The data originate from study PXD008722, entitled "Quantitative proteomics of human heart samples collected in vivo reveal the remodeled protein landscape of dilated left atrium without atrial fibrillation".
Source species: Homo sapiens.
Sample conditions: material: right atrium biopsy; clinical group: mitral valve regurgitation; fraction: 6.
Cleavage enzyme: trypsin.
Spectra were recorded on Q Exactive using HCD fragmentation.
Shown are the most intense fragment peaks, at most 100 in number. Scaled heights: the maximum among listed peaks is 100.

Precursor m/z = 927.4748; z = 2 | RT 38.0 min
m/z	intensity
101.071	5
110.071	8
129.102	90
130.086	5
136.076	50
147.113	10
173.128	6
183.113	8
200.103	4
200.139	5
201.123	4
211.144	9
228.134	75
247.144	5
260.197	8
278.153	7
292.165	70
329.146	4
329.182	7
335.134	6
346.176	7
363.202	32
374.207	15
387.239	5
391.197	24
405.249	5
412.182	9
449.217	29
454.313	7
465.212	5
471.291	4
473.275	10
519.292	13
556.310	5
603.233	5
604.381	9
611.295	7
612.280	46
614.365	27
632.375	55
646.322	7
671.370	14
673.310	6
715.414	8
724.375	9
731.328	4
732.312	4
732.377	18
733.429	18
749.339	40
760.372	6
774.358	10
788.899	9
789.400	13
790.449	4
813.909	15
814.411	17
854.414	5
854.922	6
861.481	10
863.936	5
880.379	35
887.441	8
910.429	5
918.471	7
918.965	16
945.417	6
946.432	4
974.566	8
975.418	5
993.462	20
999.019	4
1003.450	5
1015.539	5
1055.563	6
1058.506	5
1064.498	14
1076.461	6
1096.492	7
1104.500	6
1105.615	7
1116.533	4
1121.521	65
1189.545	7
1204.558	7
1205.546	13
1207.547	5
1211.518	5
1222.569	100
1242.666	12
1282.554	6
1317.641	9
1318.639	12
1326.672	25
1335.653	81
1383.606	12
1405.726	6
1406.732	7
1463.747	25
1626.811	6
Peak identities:
| m/z | ion |
|---|---|
| 147.113 | y1 |
| 278.153 | y2 |
| 449.217 | y4 |
| 612.280 | y5 |
| 749.339 | y6 |
| 880.379 | y7 |
| 993.462 | y8 |
| 1064.498 | y9 |
| 1121.521 | y10 |
| 1222.569 | y11 |
| 1335.653 | y12 |
| 1463.747 | y13 |
| 732.377 | y13(2+) |
| 1626.811 | y14 |
| 813.909 | y14(2+) |
| 228.134 | b3 |
| 391.197 | b4 |
| 519.292 | b5 |
| 632.375 | b6 |
| 733.429 | b7 |
| 790.449 | b8 |
| 861.481 | b9 |
| 974.566 | b10 |
| 1105.615 | b11 |
| 1242.666 | b12 |
| 1405.726 | b13 |
| 788.899 | b15(2+) |
| 854.414 | b16(2+) |
| 129.102 | y1-H2O |
| 130.086 | y1-NH3 |
| 732.312 | y6-NH3 |
| 1104.500 | y10-NH3 |
| 1204.558 | y11-H2O |
| 1205.546 | y11-NH3 |
| 1317.641 | y12-H2O |
| 854.922 | y15-NH3(2+) |
| 614.365 | b6-H2O |
| 715.414 | b7-H2O |
| 101.071 | a2 |
| 200.139 | a3 |
| 363.202 | a4 |
| 604.381 | a6 |
| 918.471 | precursor-H2O(2+) |
| 918.965 | precursor-NH3(2+) |
| 292.165 | internal YK |
| 335.134 | internal YGN |
| 405.249 | internal YKL |
| 110.071 | immonium H |
| 136.076 | immonium Y |
| 789.400 | b15(2+) iso1 |
| 814.411 | y14(2+) iso1 |
| 1318.639 | y12-H2O iso1 |
| 1406.732 | b13 iso1 |
Suggested sequence: AGVYKLTGAIMHYGNMK
Conf.: confident
Modifications: none | Formula: C83H132N22O22S2 | Explained intensity: 79% | Bond coverage: 13 of 16 | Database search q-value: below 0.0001 | Source protein: Myosin-6 (MYH6, P13533) | Order taken from the database: A1-V3, G14-N15